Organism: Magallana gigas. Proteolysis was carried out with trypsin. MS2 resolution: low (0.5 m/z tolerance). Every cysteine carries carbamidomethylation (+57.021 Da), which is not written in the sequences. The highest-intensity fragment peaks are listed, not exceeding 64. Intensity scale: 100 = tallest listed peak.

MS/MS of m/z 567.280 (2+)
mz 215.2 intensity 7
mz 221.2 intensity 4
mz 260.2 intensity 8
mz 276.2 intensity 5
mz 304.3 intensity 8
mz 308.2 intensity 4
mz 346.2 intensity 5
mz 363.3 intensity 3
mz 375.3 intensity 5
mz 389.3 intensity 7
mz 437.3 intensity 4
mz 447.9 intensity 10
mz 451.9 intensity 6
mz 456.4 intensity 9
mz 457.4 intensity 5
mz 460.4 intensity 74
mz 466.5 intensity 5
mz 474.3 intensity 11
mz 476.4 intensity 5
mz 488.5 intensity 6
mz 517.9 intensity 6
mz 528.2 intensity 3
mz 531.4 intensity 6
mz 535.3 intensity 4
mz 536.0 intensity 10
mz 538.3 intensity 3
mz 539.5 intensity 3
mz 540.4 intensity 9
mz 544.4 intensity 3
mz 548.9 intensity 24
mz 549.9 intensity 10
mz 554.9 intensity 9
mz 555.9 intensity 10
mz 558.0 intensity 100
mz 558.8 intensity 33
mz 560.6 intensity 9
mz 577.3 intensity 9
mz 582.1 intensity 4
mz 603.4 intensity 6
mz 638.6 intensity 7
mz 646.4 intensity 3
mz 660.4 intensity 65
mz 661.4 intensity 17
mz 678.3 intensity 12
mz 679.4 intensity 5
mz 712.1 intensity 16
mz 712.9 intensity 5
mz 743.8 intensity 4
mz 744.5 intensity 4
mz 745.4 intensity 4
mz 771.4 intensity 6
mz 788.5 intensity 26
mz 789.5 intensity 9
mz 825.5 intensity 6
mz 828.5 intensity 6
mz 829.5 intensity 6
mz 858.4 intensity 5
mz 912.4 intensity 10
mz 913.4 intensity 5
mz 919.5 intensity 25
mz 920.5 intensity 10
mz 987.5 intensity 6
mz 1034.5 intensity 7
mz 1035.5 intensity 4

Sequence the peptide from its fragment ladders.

In neutral form, the 2+ precursor at m/z 567.280 has a mass of 1132.545 Da.

y ladder from the C-terminus, baseline water + proton = 19.018:
y2 276.2: +257.2 = a gap, perhaps A + W, or C(+57.02) + P, or E + K/Q, or R + T
y3 389.3: +113.1 = L/I
y4 488.5: +99.2 = V
y5 603.4: +114.9 = D
y6 660.4: +57.0 = G
y7 788.5: +128.1 = K/Q
y8 919.5: +131.0 = M
y9 1034.5: +115.0 = D
From the last y ion to the intact peptide (MH+): 99.1 = V

b-ion ladder, read starting at the N-terminus, from a single proton (1.007):
b2 215.2: +214.2 = a gap, perhaps D + V, or L/I + T
b3 346.2: +131.0 = M
b4 474.3: +128.1 = K/Q
b5 531.4: +57.1 = G
b6 646.4: +115.0 = D
b8 858.4: +212.0 = a gap, perhaps D + P, or L/I + V
b9 987.5: +129.1 = E
Difference between MH+ less water and the last b ion: 128.0 = K/Q

VDMQGDVIEK is the matched peptide, and its calculated mass is 1132.543 Da. Note that the steps do not separate L from I or K from Q.

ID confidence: 0.99
Ion assignments: y2 +EK (276.2); y3 +I (389.3); y4 +V (488.5); y5 +D (603.4); y6 +G (660.4); y7 +Q (788.5); y8 +M (919.5); y8++ (460.4); y9 +D (1034.5); y9++ (517.9); b2 +VD (215.2); b3 +M (346.2); b4 +Q (474.3); b5 +G (531.4); b6 +D (646.4); b8 +VI (858.4); b9 +E (987.5); y7-NH3 (771.4); b4-H2O (456.4); precursor-H2O++ (558.0); y6 M+1 (661.4); y7 M+1 (789.5); y8 M+1 (920.5); y9 M+1 (1035.5)